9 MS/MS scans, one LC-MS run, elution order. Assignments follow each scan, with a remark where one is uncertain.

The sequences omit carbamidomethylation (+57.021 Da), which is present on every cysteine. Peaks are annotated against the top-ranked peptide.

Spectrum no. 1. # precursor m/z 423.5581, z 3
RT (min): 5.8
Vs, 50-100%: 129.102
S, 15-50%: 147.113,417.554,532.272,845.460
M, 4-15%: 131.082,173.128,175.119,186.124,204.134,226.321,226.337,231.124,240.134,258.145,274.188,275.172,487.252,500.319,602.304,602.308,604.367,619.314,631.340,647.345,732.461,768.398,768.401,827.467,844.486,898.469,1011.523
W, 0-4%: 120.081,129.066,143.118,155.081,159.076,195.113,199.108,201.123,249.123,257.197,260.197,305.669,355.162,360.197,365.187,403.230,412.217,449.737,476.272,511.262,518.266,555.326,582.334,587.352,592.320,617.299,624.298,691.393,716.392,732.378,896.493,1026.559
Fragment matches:
y1 +R: 175.119
y2 +V: 274.188
y3 +E: 403.230
y4 +E: 532.272
y5 +V: 631.340
y6 +H: 768.401
y7 +K: 896.493
y8 +D: 1011.523
b2 +EK: 258.145
b2-H2O: 240.134
b3-H2O: 355.162
b6-H2O 2+: 360.197
precursor-H2O 3+: 417.554
Best match: EKDKHVEEVR (0.99)
PTMs: none
Calculated monoisotopic mass: 1267.6521 Da
Stretches of unproven order: E1-K2

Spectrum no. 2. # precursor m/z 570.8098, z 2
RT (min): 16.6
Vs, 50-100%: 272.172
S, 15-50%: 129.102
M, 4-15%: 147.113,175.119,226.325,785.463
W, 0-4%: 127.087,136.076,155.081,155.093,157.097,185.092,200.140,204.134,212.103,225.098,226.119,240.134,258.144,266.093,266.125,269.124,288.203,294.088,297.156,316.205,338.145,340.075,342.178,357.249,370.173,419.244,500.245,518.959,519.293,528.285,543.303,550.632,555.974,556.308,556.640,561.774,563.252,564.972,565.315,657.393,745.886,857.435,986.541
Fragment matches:
y1 +R: 175.119
y7: 785.463
y10 +GGS: 986.541
b2 +GP: 155.081
b3 +G: 212.103
b4 +G: 269.124
b5-H2O: 338.145
a2: 127.087
Best match: GPGGSPSGLQKR (0.90)
PTMs: none
Calculated monoisotopic mass: 1139.6047 Da
Protein's organism: Rattus norvegicus
Stretches of unproven order: G1-P2, P6-K11

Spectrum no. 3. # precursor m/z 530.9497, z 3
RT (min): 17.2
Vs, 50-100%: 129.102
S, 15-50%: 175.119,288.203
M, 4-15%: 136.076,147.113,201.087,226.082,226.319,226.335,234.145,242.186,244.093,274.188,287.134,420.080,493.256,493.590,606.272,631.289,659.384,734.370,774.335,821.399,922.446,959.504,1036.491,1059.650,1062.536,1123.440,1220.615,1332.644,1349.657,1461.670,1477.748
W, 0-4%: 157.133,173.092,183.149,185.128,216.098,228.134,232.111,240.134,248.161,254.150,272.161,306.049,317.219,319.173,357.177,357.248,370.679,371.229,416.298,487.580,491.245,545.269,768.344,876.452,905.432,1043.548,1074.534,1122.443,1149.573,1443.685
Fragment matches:
y1 +K: 147.113
y2 +S: 234.145
y4 +QE: 491.245
y5 +D: 606.272
y6 +K: 734.370
y7 +S: 821.399
y8 +T: 922.446
y9 +N: 1036.491
y10 +I: 1149.573
y11 +A: 1220.615
y12 +E: 1349.657
y13 +K: 1477.748
y13 3+: 493.256
b2 +LK: 242.186
b3 +E: 371.229
y1-H2O: 129.102
y3-H2O 2+: 173.092
y13 3+ iso1: 493.590
Best match: LKEAINTSKDQESK (0.99)
PTMs: none
Calculated monoisotopic mass: 1589.8261 Da
Protein's organism: Rattus norvegicus
Stretches of unproven order: Q11-E12

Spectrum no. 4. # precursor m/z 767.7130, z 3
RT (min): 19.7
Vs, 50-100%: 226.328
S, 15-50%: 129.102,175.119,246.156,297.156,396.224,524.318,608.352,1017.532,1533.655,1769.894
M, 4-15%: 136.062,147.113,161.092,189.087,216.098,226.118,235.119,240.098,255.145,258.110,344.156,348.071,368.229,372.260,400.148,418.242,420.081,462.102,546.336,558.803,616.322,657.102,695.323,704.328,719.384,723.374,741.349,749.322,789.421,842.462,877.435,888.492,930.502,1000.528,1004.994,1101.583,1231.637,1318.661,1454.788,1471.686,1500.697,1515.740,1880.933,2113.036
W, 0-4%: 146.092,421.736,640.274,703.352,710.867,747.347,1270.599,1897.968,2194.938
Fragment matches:
y1 +K: 147.113
y5: 608.352
y7 +PH: 842.462
y7 2+: 421.736
y9 +AS: 1000.528
y10 +T: 1101.583
y13 +PQK: 1454.788
y16 +GEE: 1769.894
y17 +Q: 1897.968
y19 +SQ: 2113.036
b2 +ST: 189.087
y1-H2O: 129.102
y13-NH3 2+: 719.384
y17-NH3: 1880.933
y18-NH3 2+: 1004.994
b3-H2O: 258.110
a2: 161.092
Best match: STSQQGEEPQKTASPHPHLNK (0.90)
PTMs: none
Calculated monoisotopic mass: 2300.1145 Da
Protein's organism: Rattus norvegicus
Stretches of unproven order: S1-T2, S3-Q4, G6-E8, P9-K11, A13-S14, P15-H16, P17-N20

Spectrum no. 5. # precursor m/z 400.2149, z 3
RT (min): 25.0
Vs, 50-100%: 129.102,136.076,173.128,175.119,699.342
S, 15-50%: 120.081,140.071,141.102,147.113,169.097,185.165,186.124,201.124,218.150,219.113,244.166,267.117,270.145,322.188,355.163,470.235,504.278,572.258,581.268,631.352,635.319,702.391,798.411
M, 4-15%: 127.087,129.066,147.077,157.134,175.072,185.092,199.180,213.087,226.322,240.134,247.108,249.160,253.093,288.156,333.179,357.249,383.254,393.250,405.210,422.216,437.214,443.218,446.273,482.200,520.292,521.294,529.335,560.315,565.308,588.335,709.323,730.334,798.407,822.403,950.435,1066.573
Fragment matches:
y1 +R: 175.119
y6: 798.407
b2 +VT: 201.124
b3 +S: 288.156
b3-H2O: 270.145
a2: 173.128
Best match: VTSLGKDWHR (0.60)

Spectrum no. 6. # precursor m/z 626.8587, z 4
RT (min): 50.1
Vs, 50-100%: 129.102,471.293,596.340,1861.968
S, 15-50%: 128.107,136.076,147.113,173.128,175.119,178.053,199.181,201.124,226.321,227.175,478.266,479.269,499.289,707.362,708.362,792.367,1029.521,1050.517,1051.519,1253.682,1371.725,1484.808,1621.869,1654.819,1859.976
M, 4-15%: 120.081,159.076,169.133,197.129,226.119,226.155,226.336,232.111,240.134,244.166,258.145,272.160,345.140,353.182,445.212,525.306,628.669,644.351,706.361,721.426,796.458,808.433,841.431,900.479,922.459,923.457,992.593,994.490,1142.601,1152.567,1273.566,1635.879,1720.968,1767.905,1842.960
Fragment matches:
y1 +K: 147.113
y2 +P: 244.166
y5 +PGT: 499.289
y6 +P: 596.340
y13 2+: 644.351
b2 +TG: 159.076
b3 +I: 272.160
b8: 796.458
y1-H2O: 129.102
y2-H2O: 226.155
b17-H2O: 1720.968
Best match: TGIPVKAEPVPKPPPETAVPPGTPK (0.90)
PTMs: none
Calculated monoisotopic mass: 2503.4050 Da
Protein's organism: Rattus norvegicus
Stretches of unproven order: T1-G2, P4-E8, P9-K12, P13-V19, P21-T23

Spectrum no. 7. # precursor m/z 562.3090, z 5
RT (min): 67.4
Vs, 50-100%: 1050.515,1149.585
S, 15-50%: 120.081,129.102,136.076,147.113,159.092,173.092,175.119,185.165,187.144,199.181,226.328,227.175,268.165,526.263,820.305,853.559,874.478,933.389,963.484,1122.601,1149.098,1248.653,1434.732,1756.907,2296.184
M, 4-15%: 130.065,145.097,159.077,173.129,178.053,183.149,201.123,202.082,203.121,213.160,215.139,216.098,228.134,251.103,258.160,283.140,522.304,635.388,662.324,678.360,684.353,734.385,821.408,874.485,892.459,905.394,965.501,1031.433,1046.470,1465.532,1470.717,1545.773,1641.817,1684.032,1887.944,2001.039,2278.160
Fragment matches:
y1 +R: 175.119
y6: 853.559
y15: 1756.907
y16 +M: 1887.944
y17 +L: 2001.039
y20 +PPT: 2296.184
b2 +AT: 173.092
y20-H2O: 2278.160
b3-H2O: 268.165
a2: 145.097
Best match: ATLLLPPTLMAASSEDDIDRRPIRR (0.90)
PTMs: none
Calculated monoisotopic mass: 2806.5123 Da
Protein's organism: Rattus norvegicus
Stretches of unproven order: A1-T2, P6-T8, A11-D19, R20-R24

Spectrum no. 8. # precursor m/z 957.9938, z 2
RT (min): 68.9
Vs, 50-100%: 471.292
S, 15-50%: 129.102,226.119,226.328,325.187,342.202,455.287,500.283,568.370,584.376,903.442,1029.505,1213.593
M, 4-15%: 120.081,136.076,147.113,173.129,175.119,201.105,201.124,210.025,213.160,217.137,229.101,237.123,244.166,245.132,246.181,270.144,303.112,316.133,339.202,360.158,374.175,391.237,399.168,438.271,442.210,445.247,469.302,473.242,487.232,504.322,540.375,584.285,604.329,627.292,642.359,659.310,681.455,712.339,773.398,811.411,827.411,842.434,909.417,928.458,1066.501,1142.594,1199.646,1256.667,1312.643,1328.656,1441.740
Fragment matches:
y1 +K: 147.113
y4 +PQQ: 500.283
y7 +DQV: 842.434
y10 +PLF: 1199.646
y11 +G: 1256.667
b2 +LS: 201.124
y1-H2O: 129.102
b3-H2O: 270.144
a2: 173.129
immonium F: 120.081
Best match: LSSIEEGPLFDQVPQQK (0.90)
PTMs: none
Calculated monoisotopic mass: 1913.9735 Da
Protein's organism: Rattus norvegicus
Stretches of unproven order: L1-S2, S3-E6, P8-F10, D11-V13, P14-Q16
Looks chimeric with: IMEVIDAITTTAQSHQR [z=2] - y1 175.119, b2 245.132, b3 374.175, b4 473.242, y7 827.411, y8 928.458, y9 1029.505, y10 1142.594, y12 1328.656, y13 1441.740

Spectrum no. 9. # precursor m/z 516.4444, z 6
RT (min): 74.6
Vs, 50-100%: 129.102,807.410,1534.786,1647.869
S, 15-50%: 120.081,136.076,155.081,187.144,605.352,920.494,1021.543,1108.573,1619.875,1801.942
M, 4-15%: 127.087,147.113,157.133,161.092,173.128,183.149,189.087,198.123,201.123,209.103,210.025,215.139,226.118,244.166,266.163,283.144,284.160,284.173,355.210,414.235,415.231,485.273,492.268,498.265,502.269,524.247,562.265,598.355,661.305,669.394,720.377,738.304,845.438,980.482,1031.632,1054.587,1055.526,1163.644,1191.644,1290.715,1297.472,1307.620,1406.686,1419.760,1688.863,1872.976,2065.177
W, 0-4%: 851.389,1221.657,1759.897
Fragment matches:
y1 +K: 147.113
y2 +H: 284.173
y3 +A: 355.210
y4 +H: 492.268
y5 +L: 605.352
y6 +D: 720.377
y7 +S: 807.410
y8 +L: 920.494
y9 +T: 1021.543
y10 +S: 1108.573
y11 +L: 1221.657
b4: 414.235
b5 +A: 485.273
b6 +L: 598.355
b7 +A: 669.394
b11: 1054.587
b12 +H: 1191.644
b13 +V: 1290.715
b14 +E: 1419.760
b15 +D: 1534.786
b16 +L: 1647.869
b18 +PG: 1801.942
b19 +A: 1872.976
y1-H2O: 129.102
y2-H2O: 266.163
y9-H2O 2+: 502.269
a16: 1619.875
int(PG-CO): 127.087
int(PG): 155.081
int(ST-CO): 161.092
int(LS-CO): 173.128
int(TL-CO): 187.144
int(ST): 189.087
int(LS): 201.123
int(HA): 209.103
int(TL): 215.139
int(PGA): 226.118
Best match: KVADALAKAADHVEDLPGALSTLSDLHAHK (0.99)
PTMs: none
Calculated monoisotopic mass: 3092.6255 Da
Stretches of unproven order: K1-D4, K8-D11, P17-G18

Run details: Species: Rattus norvegicus. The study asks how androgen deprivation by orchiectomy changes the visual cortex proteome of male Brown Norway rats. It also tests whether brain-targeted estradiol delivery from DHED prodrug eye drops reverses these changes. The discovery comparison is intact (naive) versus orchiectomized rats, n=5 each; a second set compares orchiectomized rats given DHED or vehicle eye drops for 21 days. Experimental condition: strain: Brown Norway; material: visual cortex. Enzymatic digestion was performed using trypsin. Mass spectrometer used: Orbitrap Exploris 480.